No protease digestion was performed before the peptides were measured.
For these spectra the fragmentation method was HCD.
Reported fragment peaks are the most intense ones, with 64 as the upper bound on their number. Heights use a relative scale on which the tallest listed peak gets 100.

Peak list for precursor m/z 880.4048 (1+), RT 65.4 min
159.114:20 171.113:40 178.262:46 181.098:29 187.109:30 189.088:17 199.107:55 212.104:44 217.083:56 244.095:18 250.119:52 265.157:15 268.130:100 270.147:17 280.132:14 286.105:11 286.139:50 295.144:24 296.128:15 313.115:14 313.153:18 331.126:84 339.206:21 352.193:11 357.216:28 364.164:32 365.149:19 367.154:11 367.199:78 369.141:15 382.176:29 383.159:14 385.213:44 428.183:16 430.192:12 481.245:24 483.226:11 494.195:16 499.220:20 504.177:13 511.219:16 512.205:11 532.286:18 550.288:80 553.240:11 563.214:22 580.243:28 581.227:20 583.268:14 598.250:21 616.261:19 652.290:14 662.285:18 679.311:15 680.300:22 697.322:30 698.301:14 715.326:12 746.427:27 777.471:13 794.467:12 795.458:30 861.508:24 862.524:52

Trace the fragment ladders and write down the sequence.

The neutral mass of the precursor (m/z 880.4048, 1+) is 879.398 Da.

y-ion ladder, read starting at the C-terminus, from H2O plus a proton (19.018):
y2 265.157: +246.139 = possibly F + V
y3 352.193: +87.036 = S
y5 550.288: +198.095 = possibly P + T
The gap from the last y ion to the whole peptide (MH+) is 330.12, which corresponds to a stretch that the mass alone does not identify

Starting from a proton (1.007), the b series reads from the N-terminus:
b2 217.083: +216.076 = possibly C + L/I, or D + T, or E + S
b3 331.126: +114.043 = N
b4 428.183: +97.057 = P
b6 616.261: +188.078 = possibly G + M, or S + T
b7 715.326: +99.065 = V
Whole peptide (MH+, less water) minus the last b ion: 147.07 = F

Across the two ladders, b 428.183 to the complement of y 352.193: 101.04 = T

So far the sequence reads {216.076}NPTSVF, with masses in place of the unread parts.

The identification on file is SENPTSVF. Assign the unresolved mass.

216.076 Da is SE, whose residues add up to 216.075.
The peptide's calculated mass is 879.397 Da.

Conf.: very strong
Annotation: 189.088 -> a2, 217.083 -> b2, 265.157 -> y2, 268.130 -> internal PTS-H2O, 286.139 -> internal PTS, 295.144 -> internal NPT-H2O, 313.153 -> internal NPT, 331.126 -> b3, 352.193 -> y3, 385.213 -> internal PTSV, 428.183 -> b4, 511.219 -> b5-H2O, 512.205 -> b5-NH3, 532.286 -> y5-H2O, 550.288 -> y5, 598.250 -> b6-H2O, 616.261 -> b6, 697.322 -> b7-H2O, 698.301 -> b7-NH3, 715.326 -> b7